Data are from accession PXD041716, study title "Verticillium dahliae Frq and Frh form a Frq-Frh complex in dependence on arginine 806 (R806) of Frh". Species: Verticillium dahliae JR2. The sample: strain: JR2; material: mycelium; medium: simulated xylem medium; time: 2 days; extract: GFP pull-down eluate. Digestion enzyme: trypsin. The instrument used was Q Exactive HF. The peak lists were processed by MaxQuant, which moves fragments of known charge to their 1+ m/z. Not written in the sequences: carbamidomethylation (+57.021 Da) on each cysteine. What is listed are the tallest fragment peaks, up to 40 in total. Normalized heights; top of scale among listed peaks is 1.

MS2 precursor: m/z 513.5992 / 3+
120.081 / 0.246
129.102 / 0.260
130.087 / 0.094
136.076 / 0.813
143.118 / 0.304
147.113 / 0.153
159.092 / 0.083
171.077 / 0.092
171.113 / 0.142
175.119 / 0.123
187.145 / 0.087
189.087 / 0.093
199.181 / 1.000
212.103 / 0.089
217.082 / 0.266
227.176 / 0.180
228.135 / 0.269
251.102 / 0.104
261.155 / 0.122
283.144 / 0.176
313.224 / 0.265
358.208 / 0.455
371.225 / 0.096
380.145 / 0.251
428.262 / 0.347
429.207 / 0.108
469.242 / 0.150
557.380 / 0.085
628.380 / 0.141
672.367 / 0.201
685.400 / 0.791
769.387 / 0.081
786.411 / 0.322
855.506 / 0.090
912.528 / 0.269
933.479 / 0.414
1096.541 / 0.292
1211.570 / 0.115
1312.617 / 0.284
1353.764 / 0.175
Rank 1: LITDYFNGKEPNK (prob. 0.99)
PTMs: none; Formula: C70H107N17O22; Calculated mass: 1537.7777 Da; Share of listed intensity explained: 62%; Bond coverage: 9 of 12; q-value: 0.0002; Protein's organism: Verticillium dahliae; Measured neutral mass: 1537.776 Da; Residues whose order the peaks leave open: G8-E10
Fragment matches:
mz,ion
120.08,imm. F
129.10,y1-H2O
130.09,y1-NH3
136.08,imm. Y
147.11,y1
189.09,int. TD-CO
199.18,a2
212.10,int. PN
217.08,int. TD
227.18,b2
261.16,y2
358.21,y3
380.15,int. TDY
429.21,int. NGKE
469.24,y4-H2O
672.37,y6
769.39,y7-NH3
786.41,y7
933.48,y8
1096.54,y9
1211.57,y10
1312.62,y11